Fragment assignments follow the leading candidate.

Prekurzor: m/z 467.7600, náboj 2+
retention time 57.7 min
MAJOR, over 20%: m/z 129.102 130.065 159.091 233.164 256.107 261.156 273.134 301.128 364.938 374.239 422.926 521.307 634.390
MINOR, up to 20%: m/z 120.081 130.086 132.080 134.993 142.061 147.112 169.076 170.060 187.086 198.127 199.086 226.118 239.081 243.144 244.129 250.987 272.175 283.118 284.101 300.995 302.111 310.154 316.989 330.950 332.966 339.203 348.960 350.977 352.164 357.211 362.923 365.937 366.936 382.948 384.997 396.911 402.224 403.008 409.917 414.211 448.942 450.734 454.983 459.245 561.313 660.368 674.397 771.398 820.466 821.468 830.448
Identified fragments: y5 at 634.390, a2 at 273.134, y4 at 521.307, y2 at 261.156, y3 at 374.239, b2 at 301.128, imm W at 159.091, y1-18 at 129.102, b2-17 at 284.101, y2-17 at 244.129, b3 at 414.211, y1 at 147.112, imm F at 120.081, parent-17^2 at 459.245, b2-18 at 283.118, y2-18 at 243.144, y1-17 at 130.086, y3-17 at 357.211, y6-17^2 at 402.224, y6 at 820.466
Candidate sequences:
1. NWLFLNK 99%
Calculated monoisotopic mass: 933.5072 Da
Precursor mass error: -1.9 ppm
Matched intensity: 48%
Backbone bonds with an ion: 6 of 6
Neutral mass: 933.505 Da
Residues the ladder does not order: none

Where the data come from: Derived from Homo sapiens. Protein cleavage by trypsin. Fragmentation mode: HCD.